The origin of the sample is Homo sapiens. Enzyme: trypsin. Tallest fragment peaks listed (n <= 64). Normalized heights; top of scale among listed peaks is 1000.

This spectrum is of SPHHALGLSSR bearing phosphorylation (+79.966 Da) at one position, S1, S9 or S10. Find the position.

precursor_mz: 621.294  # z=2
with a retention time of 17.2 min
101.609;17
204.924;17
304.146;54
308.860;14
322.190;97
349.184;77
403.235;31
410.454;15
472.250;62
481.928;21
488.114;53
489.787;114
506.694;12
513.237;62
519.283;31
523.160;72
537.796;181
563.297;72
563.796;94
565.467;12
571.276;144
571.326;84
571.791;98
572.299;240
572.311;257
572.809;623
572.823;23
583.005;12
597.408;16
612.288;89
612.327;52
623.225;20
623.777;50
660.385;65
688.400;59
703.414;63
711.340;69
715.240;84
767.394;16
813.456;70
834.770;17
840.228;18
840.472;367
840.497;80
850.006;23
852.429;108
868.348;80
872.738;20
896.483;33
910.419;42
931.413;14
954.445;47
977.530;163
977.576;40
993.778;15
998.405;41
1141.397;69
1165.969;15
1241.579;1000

The site turns out to be S1: S[Phospho]PHHALGLSSR. Evidence: y10^2 at 537.796, y8 at 840.472 and y9 at 977.530. Fits S1. Does not fit S9. Ion(s) y10^2 at 537.796, y8 at 840.472 and y9 at 977.530: match for S1, no match for S10.

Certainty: confident, 99%
Labelled peaks: 1241.579: parent; 840.472: y8; 537.796: y10^2; 977.530: y9; 322.190: int(HAL); 612.288: parent-18^2; 349.184: y3; 703.414: y7